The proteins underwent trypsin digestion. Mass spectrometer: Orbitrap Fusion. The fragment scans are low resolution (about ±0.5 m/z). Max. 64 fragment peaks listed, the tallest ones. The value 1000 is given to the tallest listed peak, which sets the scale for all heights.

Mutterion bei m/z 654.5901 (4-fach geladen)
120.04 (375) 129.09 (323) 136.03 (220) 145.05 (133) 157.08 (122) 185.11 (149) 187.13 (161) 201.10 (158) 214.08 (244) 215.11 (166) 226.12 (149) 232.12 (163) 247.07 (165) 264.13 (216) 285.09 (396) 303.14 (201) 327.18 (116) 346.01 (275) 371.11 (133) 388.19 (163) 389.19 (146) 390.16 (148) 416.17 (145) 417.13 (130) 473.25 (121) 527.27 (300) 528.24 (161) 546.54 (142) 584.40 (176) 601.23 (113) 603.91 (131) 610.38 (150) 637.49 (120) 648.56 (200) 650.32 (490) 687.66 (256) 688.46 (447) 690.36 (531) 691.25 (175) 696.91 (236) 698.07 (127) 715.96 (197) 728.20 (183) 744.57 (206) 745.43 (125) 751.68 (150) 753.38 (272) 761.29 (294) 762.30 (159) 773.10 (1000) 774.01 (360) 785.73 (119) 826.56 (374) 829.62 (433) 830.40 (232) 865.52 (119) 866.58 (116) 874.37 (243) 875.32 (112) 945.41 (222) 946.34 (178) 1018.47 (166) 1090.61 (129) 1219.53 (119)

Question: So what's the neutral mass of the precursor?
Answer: (m/z − 1.00728) × 4 = 2614.331 Da.

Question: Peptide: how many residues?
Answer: Residues: 23.

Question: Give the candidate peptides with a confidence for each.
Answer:
* QYAALTGTHELPQLFALAYHQSR (0.99)

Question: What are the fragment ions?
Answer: 390.16 is y3 | 527.27 is y4 | 690.36 is y5 | 761.29 is y6 | 874.37 is y7 | 945.41 is y8 | 473.25 is y8 2+ | 715.96 is y12 2+ | 728.20 is y19 3+ | 157.08 is y1-H2O | 416.17 is b4-H2O | 584.40 is b11-H2O 2+ | 696.91 is b13-H2O 2+ | 753.38 is b14-H2O 2+ | 264.13 is a2 or y4 2+ | 346.01 is b3-NH3 or y5 2+ | 650.32 is prec-H2O 4+ | 120.04 is F immonium | 136.03 is Y immonium | 691.25 is y5 isotope | 875.32 is y7 isotope